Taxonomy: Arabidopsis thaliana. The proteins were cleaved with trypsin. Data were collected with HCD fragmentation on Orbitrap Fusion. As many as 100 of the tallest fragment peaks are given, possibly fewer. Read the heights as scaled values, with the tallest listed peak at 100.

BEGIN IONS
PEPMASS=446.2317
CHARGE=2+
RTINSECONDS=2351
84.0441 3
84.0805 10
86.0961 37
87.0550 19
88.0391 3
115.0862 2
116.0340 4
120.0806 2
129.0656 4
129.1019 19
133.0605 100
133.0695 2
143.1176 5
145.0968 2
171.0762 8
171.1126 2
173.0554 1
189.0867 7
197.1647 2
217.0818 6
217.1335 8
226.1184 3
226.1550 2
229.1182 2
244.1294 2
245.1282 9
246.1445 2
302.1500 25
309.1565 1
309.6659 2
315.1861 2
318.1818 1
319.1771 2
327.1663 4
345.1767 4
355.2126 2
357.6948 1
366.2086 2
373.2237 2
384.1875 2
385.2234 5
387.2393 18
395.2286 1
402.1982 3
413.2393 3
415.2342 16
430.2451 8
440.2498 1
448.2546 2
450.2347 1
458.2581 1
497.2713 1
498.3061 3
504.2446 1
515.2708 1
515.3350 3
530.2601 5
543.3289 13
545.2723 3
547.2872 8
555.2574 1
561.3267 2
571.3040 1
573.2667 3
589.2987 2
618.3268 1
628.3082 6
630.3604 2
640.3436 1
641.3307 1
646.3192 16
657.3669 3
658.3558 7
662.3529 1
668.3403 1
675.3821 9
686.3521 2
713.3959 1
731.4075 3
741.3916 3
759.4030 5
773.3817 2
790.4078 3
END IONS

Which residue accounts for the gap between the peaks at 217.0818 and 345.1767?
Measured gap 128.0949 versus residue mass 128.0950: a match to lysine (K).

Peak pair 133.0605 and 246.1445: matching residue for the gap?
For a gap of 113.0840, the match is leucine or isoleucine (L/I), with residue mass 113.0841.

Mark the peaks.
84.0805 → imm(K-NH3)
86.0961 → imm(L/I)
87.0550 → imm(N)
88.0391 → imm(D)
116.0340 → y1-NH3
120.0806 → imm(F)
133.0605 → y1
143.1176 → internal GI-CO
171.1126 → internal GI
189.0867 → a2
217.0818 → b2
217.1335 → internal PF-CO
226.1550 → internal KP
229.1182 → y2-NH3
244.1294 → internal DK
245.1282 → internal PF
246.1445 → y2
302.1500 → internal PFG
318.1818 → internal FGI
327.1663 → b3-H2O
345.1767 → b3
373.2237 → internal KPF
415.2342 → internal PFGI
430.2451 → internal KPFG
450.2347 → y4
530.2601 → y5-NH3
547.2872 → y5
589.2987 → b5
618.3268 → a6
628.3082 → b6-H2O
646.3192 → b6
658.3558 → y6-NH3
675.3821 → y6
731.4075 → a7
741.3916 → b7-H2O
759.4030 → b7
773.3817 → y7-NH3
790.4078 → y7

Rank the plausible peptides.
- TDKPFGIN: 0.99